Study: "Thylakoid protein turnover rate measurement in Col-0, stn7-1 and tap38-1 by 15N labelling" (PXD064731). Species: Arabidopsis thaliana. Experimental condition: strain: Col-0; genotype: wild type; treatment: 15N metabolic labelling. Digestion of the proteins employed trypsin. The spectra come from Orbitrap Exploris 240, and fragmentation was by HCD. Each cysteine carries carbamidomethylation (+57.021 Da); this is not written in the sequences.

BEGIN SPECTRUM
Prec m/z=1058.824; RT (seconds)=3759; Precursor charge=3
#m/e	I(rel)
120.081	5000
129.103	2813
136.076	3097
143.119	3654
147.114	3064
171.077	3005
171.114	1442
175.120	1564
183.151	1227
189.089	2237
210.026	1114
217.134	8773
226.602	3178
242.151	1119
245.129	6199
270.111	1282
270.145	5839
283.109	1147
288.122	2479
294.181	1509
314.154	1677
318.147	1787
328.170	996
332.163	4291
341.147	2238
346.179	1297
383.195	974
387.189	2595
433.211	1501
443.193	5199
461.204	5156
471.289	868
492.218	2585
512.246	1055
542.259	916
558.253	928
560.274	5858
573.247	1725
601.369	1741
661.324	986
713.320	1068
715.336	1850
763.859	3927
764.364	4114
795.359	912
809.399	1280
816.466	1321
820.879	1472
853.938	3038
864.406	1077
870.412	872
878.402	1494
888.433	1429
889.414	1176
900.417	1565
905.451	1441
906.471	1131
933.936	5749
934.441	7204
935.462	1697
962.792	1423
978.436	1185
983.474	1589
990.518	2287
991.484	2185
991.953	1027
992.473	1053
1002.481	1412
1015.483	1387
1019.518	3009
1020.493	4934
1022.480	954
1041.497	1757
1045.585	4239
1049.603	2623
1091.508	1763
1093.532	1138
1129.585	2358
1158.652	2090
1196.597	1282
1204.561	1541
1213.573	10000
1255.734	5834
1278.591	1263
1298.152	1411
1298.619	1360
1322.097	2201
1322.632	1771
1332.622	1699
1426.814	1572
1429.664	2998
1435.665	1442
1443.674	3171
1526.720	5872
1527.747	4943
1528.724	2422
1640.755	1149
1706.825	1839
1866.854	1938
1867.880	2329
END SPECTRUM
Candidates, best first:
1) STVPFSEPFTVDPENPPPEKDYNEYFK isolated at M+1 - very likely
Modified residues: none; Formula: C147H205N31O48; Calculated mass: 3172.4553 Da; Intensity explained: 43%; Residues whose order the peaks leave open: S1-T2, P4-E7, P8-F9, V11-D12, P13-E14, P18-K20, D21-Y25
Matched peaks: 120.08 is immonium F | 129.10 is y(1)-H2O | 136.08 is immonium Y | 147.11 is y(1) | 171.08 is b(2)-H2O | 189.09 is b(2) | 270.15 is b(3)-H2O | 294.18 is y(2) | 314.15 is int. PFS-H2O | 328.17 is int. PFT-H2O | 332.16 is int. PFS | 341.15 is int. PEN | 346.18 is int. PFT | 461.20 is int. PFSE | 560.27 is int. PFTVD | 715.34 is y(11)^2+ | 763.86 is y(12)^2+ | 764.36 is y(12)^2+ 13C | 820.88 is y(13)^2+ | 933.94 is y(15)^2+ | 934.44 is y(15)^2+ 13C | 978.44 is y(7) | 992.47 is b(9) | 1091.51 is y(18)^2+ | 1093.53 is b(10) | 1204.56 is y(20)-H2O^2+ | 1213.57 is y(20)^2+ | 1332.62 is y(10) | 1429.66 is y(11) | 1443.67 is y(24)^2+ | 1526.72 is y(12) | 1640.76 is y(13) | 1866.85 is y(15)